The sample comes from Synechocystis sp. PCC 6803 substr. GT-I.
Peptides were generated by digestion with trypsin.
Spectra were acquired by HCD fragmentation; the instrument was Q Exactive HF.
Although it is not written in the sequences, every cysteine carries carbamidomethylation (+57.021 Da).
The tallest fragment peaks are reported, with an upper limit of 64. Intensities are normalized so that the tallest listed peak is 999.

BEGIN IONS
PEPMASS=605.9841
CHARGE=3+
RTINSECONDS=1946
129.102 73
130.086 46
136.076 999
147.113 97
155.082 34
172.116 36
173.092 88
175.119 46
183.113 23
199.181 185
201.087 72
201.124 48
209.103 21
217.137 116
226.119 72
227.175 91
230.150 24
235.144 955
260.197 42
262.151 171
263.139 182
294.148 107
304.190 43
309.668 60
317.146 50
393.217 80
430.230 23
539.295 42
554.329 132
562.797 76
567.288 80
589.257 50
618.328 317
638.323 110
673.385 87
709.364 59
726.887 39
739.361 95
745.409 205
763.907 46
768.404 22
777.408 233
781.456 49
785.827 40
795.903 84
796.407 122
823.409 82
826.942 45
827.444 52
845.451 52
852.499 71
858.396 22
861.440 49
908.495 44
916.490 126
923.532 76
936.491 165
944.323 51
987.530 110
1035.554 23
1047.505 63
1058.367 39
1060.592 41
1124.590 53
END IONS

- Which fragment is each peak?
  y1-18 = 129.102, y1-17 = 130.086, imm Y = 136.076, y1 = 147.113, internal-VT-18 = 183.113, internal-VT = 201.124, internal-HA = 209.103, internal-PQ = 226.119, y2-64 = 230.150, a2 = 235.144, b2 = 263.139, y2 = 294.148, y5^2 = 309.668, internal-TTN = 317.146, y3 = 393.217, internal-TTNL = 430.230, y5-64 = 554.329, y11^2 = 562.797, y5 = 618.328, y14^2 = 726.887, y15-64^2 = 745.409, y15-18^2 = 768.404, y15^2 = 777.408, y8-64 = 781.456, y16^2 = 826.942, y16^2 13C = 827.444, y8 = 845.451, y9-64 = 852.499, y9 = 916.490, y10-64 = 923.532, y10 = 987.530, y11-64 = 1060.592, y11 = 1124.590

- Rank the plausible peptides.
  1. YVTTNLHAAGGIPQVM[Oxidation]K [0.99]